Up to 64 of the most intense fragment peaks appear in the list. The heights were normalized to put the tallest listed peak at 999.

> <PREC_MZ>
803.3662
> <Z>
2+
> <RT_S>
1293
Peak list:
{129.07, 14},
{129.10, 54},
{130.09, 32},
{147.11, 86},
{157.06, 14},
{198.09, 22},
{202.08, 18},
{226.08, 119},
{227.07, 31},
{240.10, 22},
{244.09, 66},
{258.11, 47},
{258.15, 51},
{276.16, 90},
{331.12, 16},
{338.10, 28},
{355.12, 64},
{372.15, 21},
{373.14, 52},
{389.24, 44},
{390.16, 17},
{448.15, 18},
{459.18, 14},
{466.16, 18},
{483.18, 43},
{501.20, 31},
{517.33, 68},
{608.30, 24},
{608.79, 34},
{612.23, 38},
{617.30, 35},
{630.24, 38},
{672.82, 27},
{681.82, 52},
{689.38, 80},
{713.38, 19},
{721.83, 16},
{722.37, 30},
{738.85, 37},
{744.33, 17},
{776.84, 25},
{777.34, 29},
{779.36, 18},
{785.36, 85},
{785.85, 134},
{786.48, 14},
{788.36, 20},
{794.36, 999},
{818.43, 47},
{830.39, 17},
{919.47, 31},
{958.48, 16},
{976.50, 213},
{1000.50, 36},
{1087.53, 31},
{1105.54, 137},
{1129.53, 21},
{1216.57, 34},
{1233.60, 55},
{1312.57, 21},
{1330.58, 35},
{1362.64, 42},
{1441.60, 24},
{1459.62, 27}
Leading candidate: (+42.01)-SNEQEGTEGDKIEK
How sure: 65%
Neutral mass: 1604.718 Da
Peak annotations: 129.10 is y1-H2O+ | 130.09 is y1-NH3+ | 147.11 is y1+ | 226.08 is b2-H2O+ | 227.07 is b2-NH3+ | 240.10 is int. EQ-H2O | 244.09 is b2+ | 258.11 is int. EQ | 258.15 is y2-H2O+ | 276.16 is y2+ | 355.12 is b3-H2O+ | 372.15 is int. NEQ | 373.14 is b3+ | 389.24 is y3+ | 483.18 is b4-H2O+ | 501.20 is b4+ | 517.33 is y4+ | 608.30 is y11-H2O++ | 608.79 is y11-NH3++ | 612.23 is b5-H2O+ | 617.30 is y11++ | 630.24 is b5+ | 672.82 is y12-H2O++ | 681.82 is y12++ | 689.38 is y6+ | 738.85 is y13++ | 794.36 is precursor-H2O++ | 818.43 is y7+ | 919.47 is y8+ | 958.48 is y9-H2O+ | 976.50 is y9+ | 1087.53 is y10-H2O+ | 1105.54 is y10+ | 1216.57 is y11-NH3+ | 1233.60 is y11+ | 1312.57 is b12-H2O+ | 1330.58 is b12+ | 1362.64 is y12+ | 1441.60 is b13-H2O+ | 1459.62 is b13+

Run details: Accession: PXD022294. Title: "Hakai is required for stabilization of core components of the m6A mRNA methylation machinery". Species: Drosophila melanogaster. Sample details: strain: S2R+; material: cells; silac mix: Hakai knockdown (heavy) vs lacZ control knockdown (light), forward. Digestion: trypsin. These are HCD spectra acquired on Q Exactive Plus.